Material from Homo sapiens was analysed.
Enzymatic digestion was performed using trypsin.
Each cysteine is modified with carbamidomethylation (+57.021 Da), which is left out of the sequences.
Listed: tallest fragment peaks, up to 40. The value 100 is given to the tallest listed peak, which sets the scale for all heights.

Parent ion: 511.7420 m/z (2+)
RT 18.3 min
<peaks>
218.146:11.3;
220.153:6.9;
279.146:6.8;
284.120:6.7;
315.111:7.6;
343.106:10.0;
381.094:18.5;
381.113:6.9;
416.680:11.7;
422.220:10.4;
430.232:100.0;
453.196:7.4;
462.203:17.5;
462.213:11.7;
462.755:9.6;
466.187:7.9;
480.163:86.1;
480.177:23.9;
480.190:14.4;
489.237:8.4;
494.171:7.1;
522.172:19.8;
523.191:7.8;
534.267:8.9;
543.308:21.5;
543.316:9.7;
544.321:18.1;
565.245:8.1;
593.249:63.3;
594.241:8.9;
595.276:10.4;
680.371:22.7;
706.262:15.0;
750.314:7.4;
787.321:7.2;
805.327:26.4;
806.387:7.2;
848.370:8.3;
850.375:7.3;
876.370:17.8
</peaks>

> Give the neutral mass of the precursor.
The value is 1021.469 Da, the product of (m/z − 1.00728) and 2.

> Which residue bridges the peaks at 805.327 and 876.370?
It works out to 71.043, which fits alanine (A) (residue mass 71.037).

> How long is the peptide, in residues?
It contains 8 residues.

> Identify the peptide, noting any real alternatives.
VY(+79.97)HLPDAK
Probability: 0.99

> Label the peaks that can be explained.
  218.15 y2 +AK
  430.23 y4 +PD
  543.32 y5 +L
  680.37 y6 +H
  462.20 y7++ +Y(+79.97)
  343.11 b2 +VY(+79.97)
  480.16 b3 +H
  593.25 b4 +L
  805.33 b6 +PD
  876.37 b7 +A
  453.20 y7-H2O++
  787.32 b6-H2O
  315.11 a2
  848.37 a7
  462.76 parent-H3PO4++
  381.09 internal-Y(+79.97)H